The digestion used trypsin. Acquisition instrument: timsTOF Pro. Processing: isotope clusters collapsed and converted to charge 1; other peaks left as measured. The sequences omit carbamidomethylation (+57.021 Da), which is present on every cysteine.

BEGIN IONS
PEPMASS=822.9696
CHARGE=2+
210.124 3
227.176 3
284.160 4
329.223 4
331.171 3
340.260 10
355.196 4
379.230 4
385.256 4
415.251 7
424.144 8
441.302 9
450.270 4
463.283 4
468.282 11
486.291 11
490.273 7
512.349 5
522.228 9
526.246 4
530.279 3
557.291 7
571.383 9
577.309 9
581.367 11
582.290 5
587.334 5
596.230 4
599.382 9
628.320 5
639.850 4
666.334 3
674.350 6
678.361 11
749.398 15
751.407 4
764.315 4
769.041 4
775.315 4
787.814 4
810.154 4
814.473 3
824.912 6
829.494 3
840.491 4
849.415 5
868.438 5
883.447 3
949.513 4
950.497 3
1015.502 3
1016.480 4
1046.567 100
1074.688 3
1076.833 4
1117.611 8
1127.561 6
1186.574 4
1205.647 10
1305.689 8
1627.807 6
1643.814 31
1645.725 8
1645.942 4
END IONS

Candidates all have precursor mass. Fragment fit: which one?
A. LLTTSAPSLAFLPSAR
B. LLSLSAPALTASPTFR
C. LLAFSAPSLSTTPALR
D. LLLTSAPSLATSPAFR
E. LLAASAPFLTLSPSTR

Answer: D (LLLTSAPSLATSPAFR).

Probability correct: 99%
Annotated peaks:
m/z 227.176: b2
m/z 340.260: b3
m/z 441.302: b4
m/z 490.273: y4
m/z 571.383: a6
m/z 577.309: y5
m/z 581.367: b6-H2O
m/z 599.382: b6
m/z 678.361: y6
m/z 749.398: y7
m/z 949.513: y9
m/z 1046.567: y10
m/z 1117.611: y11
m/z 1305.689: y13